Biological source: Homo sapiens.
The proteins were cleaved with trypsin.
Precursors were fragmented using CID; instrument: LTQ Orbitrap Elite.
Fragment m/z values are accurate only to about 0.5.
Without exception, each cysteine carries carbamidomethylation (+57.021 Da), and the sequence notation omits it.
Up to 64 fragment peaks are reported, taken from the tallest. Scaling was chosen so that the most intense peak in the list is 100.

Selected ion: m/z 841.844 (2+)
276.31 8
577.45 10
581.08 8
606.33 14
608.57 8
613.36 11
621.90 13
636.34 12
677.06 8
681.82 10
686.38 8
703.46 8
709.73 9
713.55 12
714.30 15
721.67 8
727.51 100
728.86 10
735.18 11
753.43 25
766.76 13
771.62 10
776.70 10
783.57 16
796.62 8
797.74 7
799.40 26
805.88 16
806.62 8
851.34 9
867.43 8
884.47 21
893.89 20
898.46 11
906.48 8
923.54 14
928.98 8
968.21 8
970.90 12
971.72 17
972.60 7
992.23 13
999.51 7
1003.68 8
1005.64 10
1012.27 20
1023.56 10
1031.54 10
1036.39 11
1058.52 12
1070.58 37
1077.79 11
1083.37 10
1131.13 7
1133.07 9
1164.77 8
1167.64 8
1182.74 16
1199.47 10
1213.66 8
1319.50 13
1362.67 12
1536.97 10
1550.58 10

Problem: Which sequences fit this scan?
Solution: EYANQFMWEYSTN
Estimated confidence: 99%

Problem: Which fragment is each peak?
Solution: 606.33 is b5, 613.36 is y5, 753.43 is b6, 799.40 is y6, 867.43 is b7-NH3, 884.47 is b7, 1070.58 is b8, 1199.47 is b9, 1319.50 is y10, 1362.67 is b10, 1550.58 is b12

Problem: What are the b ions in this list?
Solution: b5, b6, b7, b8, b9, b10 and b12.

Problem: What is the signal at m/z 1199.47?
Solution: The annotation at m/z 1199.47 is b9, which stands for the first 9 residues (EYANQFMWE), charge 1+.